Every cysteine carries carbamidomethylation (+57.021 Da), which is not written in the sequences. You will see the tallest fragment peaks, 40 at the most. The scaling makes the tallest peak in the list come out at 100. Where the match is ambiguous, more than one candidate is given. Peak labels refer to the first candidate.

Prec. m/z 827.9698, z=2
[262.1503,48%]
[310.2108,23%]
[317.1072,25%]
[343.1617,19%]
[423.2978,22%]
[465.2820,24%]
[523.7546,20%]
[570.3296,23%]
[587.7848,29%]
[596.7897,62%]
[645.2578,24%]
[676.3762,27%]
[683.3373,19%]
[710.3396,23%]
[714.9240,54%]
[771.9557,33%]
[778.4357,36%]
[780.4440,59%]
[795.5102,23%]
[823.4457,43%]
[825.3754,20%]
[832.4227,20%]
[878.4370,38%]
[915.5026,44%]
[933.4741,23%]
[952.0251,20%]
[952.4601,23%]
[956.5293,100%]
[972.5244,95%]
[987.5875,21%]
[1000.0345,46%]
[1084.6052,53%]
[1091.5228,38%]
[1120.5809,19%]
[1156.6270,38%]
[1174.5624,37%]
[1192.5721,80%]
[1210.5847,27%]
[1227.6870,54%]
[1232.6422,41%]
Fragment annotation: {"310.2108": "b3", "423.2978": "b4", "570.3296": "b5", "778.4357": "y15 2+", "915.5026": "y9", "972.5244": "y10", "1232.6422": "y12"}
Putative IDs:
1. VPIIM[Oxidation]IGPGTGLAPFR [probable, 90%]
Mods: oxidation on M5 | Formula: C77H127N19O19S | Theoretical neutral mass: 1653.9276 Da | Precursor error: -1.6 ppm | Intensity explained: 19% | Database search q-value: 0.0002 | Residues the ladder does not order: P2-I3, P8-R16

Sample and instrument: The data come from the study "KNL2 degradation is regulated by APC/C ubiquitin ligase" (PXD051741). Species: Arabidopsis thaliana. The sample: extract: IgG bead affinity purification, in-gel tryptic digest. Digest: trypsin. Spectra from maXis.